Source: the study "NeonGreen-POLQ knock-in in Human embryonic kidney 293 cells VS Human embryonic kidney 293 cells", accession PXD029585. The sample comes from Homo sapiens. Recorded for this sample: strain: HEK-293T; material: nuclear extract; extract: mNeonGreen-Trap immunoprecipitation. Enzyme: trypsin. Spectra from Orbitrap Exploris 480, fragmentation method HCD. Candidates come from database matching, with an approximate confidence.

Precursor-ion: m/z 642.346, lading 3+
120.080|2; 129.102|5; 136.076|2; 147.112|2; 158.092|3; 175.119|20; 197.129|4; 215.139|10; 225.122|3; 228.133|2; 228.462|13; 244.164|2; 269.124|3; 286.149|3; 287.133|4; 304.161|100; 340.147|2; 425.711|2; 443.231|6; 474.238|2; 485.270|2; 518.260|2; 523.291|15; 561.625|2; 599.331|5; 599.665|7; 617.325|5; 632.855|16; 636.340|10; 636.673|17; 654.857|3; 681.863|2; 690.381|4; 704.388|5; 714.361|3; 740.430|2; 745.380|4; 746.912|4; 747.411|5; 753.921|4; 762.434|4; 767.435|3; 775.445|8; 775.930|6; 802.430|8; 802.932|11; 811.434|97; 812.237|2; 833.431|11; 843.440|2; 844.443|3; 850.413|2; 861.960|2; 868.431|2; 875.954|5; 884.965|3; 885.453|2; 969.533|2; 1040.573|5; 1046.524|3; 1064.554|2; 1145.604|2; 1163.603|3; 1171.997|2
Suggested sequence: ELDSQRRPVVQVVDER (prob. 0.99)
Modified residues: none; Molecular formula: C80H137N27O28; Theoretical neutral mass: 1924.0126 Da; Explained intensity: 79%; Bonds covered: 10 of 15; Protein match: Kinesin-like protein KIF18B (KIF18B, Q86Y91); Residues: 21-36; Species: Homo sapiens; Precursor neutral mass: 1924.016 Da; Order not shown by the fragments: L2-D3, S4-R7, P8-V9
Assignments: 158.092 (y(1)-NH3), 175.119 (y(1)), 197.129 (int PV), 215.139 (a(2)), 225.122 (b(2)-H2O), 228.133 (int VQ), 286.149 (y(2)-H2O), 287.133 (y(2)-NH3), 304.161 (y(2)), 340.147 (b(3)-H2O), 443.231 (b(7)++), 518.260 (y(4)), 523.291 (y(13)+++), 599.331 (y(15)+++), 599.665 (y(15)+++ M+1), 617.325 (y(5)), 636.340 (p-H2O+++), 636.673 (p-NH3+++), 654.857 (b(11)++), 704.388 (b(12)++), 745.380 (y(6)), 753.921 (b(13)++), 775.930 (y(13)-NH3++), 802.430 (b(14)-H2O++), 802.932 (b(14)-H2O++ M+1), 811.434 (b(14)++), 833.431 (y(14)-NH3++), 844.443 (y(7)), 868.431 (b(7)-NH3), 875.954 (b(15)++), 885.453 (b(7)), 1040.573 (y(9)), 1064.554 (b(9)-NH3), 1163.603 (b(10)-NH3)